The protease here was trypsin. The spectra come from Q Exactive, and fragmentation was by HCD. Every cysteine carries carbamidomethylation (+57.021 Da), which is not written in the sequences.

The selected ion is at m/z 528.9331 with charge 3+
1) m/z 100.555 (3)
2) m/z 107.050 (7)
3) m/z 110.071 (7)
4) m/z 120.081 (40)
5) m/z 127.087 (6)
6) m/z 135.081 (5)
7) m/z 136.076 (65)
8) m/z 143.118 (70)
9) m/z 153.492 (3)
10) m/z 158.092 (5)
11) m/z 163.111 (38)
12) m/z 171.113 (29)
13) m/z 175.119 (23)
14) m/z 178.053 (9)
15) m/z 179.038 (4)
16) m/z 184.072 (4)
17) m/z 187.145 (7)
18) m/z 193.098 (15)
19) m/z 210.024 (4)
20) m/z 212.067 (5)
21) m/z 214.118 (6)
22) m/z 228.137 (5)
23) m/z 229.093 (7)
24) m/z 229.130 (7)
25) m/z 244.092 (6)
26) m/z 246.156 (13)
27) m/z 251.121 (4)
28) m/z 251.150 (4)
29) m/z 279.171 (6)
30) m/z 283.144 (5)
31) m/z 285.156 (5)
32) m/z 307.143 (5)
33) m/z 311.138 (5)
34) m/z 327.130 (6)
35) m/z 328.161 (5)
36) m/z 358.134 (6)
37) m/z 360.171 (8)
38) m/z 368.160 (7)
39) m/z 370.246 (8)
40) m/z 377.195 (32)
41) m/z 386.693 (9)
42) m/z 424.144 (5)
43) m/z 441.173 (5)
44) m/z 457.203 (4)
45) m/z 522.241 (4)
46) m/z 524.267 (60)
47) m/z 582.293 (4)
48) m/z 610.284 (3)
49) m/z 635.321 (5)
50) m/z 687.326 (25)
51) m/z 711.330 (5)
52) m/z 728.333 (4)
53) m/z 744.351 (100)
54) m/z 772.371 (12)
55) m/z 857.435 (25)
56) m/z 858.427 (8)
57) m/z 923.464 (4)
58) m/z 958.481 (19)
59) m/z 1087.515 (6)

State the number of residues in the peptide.
The peptide is 14 residues long.

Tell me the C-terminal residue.
That is arginine (R).

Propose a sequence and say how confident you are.
GIVNNETLGYFMAR, 99%

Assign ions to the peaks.
* 744.351 = y6
* 143.118 = a2
* 136.076 = immonium Y
* 524.267 = y4
* 120.081 = immonium F
* 377.195 = y3
* 171.113 = b2
* 857.435 = y7
* 687.326 = y5
* 175.119 = y1
* 958.481 = y8
* 246.156 = y2
* 360.171 = y3-NH3
* 229.093 = int(NN)
* 229.130 = y2-NH3
* 368.160 = int(GYF)
* 358.134 = int(NNE)
* 214.118 = int(VN)
* 244.092 = int(NE)
* 1087.515 = y9
* 283.144 = int(YF-CO)
* 711.330 = b7-NH3
* 311.138 = int(YF)
* 158.092 = y1-NH3
* 328.161 = int(VNN)
* 457.203 = int(VNNE)
* 610.284 = b6-NH3

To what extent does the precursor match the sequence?
The m/z calculates to 528.9328, so the error is +0.5 ppm.